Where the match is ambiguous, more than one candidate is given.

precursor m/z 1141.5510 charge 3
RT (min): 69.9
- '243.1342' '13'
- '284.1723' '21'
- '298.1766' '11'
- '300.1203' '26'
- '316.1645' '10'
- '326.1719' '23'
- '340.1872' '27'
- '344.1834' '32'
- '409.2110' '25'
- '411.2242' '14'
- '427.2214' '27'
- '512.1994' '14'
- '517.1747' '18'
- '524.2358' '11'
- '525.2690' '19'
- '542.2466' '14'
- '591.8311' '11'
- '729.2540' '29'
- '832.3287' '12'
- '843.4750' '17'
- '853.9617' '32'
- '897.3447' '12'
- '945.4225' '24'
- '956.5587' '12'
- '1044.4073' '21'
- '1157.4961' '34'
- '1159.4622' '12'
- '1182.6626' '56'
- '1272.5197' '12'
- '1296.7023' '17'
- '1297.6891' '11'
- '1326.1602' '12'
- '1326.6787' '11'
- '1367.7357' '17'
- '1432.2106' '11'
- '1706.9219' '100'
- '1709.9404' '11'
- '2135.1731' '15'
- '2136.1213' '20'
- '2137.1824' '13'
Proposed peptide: (ac)-SLTTDPDPSDGC(cam)PAFIPLEANPELMTTLIHK
Certainty: highly likely
Close rivals: none
Matched intensity: 68%; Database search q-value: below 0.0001; Order not shown by the fragments: S1-L2, T4-D5, P6-D7, P8-C12, P13-I16, P17-E19, P22-E23, M25-I29, H30-K31
Peaks accounted for:
- '243.1342' '13' b2
- '284.1723' '21' y2
- '298.1766' '11' ?
- '300.1203' '26' DPS internal
- '316.1645' '10' PAF internal
- '326.1719' '23' b3-H2O
- '340.1872' '27' PLE internal
- '344.1834' '32' b3
- '409.2110' '25' ?
- '411.2242' '14' PLEA internal
- '427.2214' '27' b4-H2O
- '512.1994' '14' PDPSD internal
- '517.1747' '18' PSDGC(cam) internal
- '524.2358' '11' ?
- '525.2690' '19' PLEAN internal
- '542.2466' '14' b5-H2O
- '591.8311' '11' y10++
- '729.2540' '29' ?
- '832.3287' '12' ?
- '843.4750' '17' y7
- '853.9617' '32' y15++
- '897.3447' '12' ?
- '945.4225' '24' ?
- '956.5587' '12' y8
- '1044.4073' '21' ?
- '1157.4961' '34' ?
- '1159.4622' '12' ?
- '1182.6626' '56' y10
- '1272.5197' '12' ?
- '1296.7023' '17' y11
- '1297.6891' '11' ?
- '1326.1602' '12' y24++
- '1326.6787' '11' ?
- '1367.7357' '17' y12
- '1432.2106' '11' y26++
- '1706.9219' '100' y15
- '1709.9404' '11' ?
- '2135.1731' '15' y19
- '2136.1213' '20' ?
- '2137.1824' '13' ?

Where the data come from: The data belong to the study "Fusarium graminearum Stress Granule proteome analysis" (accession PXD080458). Source organism: Fusarium graminearum. Sample conditions: extract: stress granule-enriched fraction. enzyme=trypsin. Mass spectrometer: Q Exactive.